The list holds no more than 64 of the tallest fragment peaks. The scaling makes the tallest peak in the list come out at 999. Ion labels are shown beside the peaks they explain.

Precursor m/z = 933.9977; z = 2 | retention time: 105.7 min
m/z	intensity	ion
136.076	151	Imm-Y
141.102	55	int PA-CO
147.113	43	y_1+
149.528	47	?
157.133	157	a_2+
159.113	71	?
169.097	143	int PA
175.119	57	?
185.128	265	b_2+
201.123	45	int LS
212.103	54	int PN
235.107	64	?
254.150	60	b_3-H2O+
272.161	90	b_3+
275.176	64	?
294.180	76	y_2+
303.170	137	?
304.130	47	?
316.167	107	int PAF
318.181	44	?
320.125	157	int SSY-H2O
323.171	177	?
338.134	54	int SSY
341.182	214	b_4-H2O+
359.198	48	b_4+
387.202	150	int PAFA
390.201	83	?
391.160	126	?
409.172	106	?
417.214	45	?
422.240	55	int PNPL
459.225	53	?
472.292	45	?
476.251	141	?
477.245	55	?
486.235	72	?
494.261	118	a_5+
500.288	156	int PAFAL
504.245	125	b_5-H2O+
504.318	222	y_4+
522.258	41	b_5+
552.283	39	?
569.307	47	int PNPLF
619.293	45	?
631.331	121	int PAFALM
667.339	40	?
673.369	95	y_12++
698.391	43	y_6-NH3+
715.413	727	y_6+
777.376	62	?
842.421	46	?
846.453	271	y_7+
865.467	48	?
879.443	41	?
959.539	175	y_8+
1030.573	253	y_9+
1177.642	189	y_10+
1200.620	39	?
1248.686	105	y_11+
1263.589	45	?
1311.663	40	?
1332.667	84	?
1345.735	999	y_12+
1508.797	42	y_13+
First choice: ALSSYPAFALMPNPLFK
Reliability: 99%
Modified residues: none
Chemical formula: C90H135N19O22S
Precursor error: +3.1 ppm
Matched intensity: 74%
Bond coverage: 13 of 16
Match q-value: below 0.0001
Protein: Polyhydroxyalkanoate depolymerase, intracellular (Pden_0957, A1B0M4)
Protein positions: 32-48
Measured neutral mass: 1865.981 Da

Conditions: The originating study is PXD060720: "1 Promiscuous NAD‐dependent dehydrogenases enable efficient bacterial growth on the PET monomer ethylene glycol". The sample was obtained from Paracoccus denitrificans SD1. Sample details: material: cells. For digestion, trypsin was used. Which instrument and fragmentation? Orbitrap Exploris 480 and HCD.